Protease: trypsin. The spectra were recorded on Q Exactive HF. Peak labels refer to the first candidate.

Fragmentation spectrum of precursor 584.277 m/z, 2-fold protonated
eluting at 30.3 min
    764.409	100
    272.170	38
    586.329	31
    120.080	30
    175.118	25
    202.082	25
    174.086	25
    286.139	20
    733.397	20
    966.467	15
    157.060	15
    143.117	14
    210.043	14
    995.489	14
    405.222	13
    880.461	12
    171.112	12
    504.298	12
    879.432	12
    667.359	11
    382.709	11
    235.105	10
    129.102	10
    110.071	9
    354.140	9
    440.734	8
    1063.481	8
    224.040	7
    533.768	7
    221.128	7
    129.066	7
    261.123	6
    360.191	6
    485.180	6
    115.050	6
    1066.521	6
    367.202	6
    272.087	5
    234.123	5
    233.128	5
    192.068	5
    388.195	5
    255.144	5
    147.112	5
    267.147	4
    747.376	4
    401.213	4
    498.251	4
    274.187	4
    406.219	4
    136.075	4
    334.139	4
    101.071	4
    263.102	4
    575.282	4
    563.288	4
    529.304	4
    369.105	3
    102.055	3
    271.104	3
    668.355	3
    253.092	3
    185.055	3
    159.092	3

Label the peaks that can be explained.
Imm-Y (136.075) | a2 (174.086) | y1 (175.118) | b2-17 (185.055) | b2 (202.082) | a3 (261.123) | b3-18 (271.104) | b3-17 (272.087) | y2 (274.187) | PYV internal (360.191) | y6^2+ (382.709) | y3-17 (388.195) | y3 (405.222) | y4 (504.298) | y5 (667.359) | y6-17 (747.376) | y6 (764.409) | y7 (879.432) | y8 (966.467)

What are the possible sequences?
NSSDPYVMVR
Confidence in the match: 0.99
Other possibilities: -
Another precursor seems to contribute: VADFFGKEPR, 2+, precursor 583.30. Ions: b2 (171.112) | y2 (272.170) | b3 (286.139) | y3 (401.213) | y4 (529.304) | y5 (586.329) | y6 (733.397) | y7 (880.461) | y8 (995.489) | y9 (1066.521)